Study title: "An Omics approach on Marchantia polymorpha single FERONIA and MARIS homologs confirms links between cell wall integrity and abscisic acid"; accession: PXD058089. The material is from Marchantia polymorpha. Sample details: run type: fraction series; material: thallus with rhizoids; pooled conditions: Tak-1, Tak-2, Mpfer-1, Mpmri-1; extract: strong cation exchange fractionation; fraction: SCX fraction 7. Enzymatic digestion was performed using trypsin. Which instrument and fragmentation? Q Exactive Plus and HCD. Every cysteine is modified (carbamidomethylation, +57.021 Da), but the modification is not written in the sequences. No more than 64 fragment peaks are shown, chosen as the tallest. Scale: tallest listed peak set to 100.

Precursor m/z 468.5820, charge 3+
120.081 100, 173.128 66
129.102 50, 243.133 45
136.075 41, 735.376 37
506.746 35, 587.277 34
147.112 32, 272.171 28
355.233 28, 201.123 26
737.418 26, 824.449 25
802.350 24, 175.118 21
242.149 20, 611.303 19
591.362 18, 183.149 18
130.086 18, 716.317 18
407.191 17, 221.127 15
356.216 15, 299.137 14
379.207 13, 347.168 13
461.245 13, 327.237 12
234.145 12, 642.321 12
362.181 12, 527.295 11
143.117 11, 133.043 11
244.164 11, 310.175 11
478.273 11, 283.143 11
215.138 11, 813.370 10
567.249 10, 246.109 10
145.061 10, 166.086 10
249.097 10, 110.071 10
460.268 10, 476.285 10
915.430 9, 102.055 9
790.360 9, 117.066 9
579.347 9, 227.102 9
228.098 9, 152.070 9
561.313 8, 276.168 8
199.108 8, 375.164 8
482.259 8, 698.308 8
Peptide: QHIVLPEGEEPR
Match confidence: firm, 99%
Formula: C61H98N18O20
Theoretical neutral mass: 1402.7205 Da
Matched intensity: 21%
Bond coverage: 7 of 11
Measured neutral mass: 1402.724 Da
Residues whose order the peaks leave open: Q1-I3, G8-E10
Assigned peaks:
120.081 100 ?, 173.128 66 ?
129.102 50 ?, 243.133 45 ?
136.075 41 ?, 735.376 37 ?
506.746 35 ?, 587.277 34 y5
147.112 32 ?, 272.171 28 y2
355.233 28 ?, 201.123 26 ?
737.418 26 ?, 824.449 25 ?
802.350 24 ?, 175.118 21 y1
242.149 20 ?, 611.303 19 ?
591.362 18 b5, 183.149 18 ?
130.086 18 ?, 716.317 18 y6
407.191 17 y7²⁺, 221.127 15 ?
356.216 15 ?, 299.137 14 ?
379.207 13 b3, 347.168 13 ?
461.245 13 b4-NH3, 327.237 12 ?
234.145 12 ?, 642.321 12 ?
362.181 12 b3-NH3, 527.295 11 ?
143.117 11 ?, 133.043 11 ?
244.164 11 ?, 310.175 11 ?
478.273 11 b4, 283.143 11 ?
215.138 11 ?, 813.370 10 y7
567.249 10 ?, 246.109 10 ?
145.061 10 ?, 166.086 10 ?
249.097 10 b2-NH3, 110.071 10 imm H
460.268 10 b4-H2O, 476.285 10 ?
915.430 9 ?, 102.055 9 imm E
790.360 9 ?, 117.066 9 ?
579.347 9 ?, 227.102 9 ?
228.098 9 ?, 152.070 9 ?
561.313 8 ?, 276.168 8 ?
199.108 8 ?, 375.164 8 ?
482.259 8 ?, 698.308 8 y6-H2O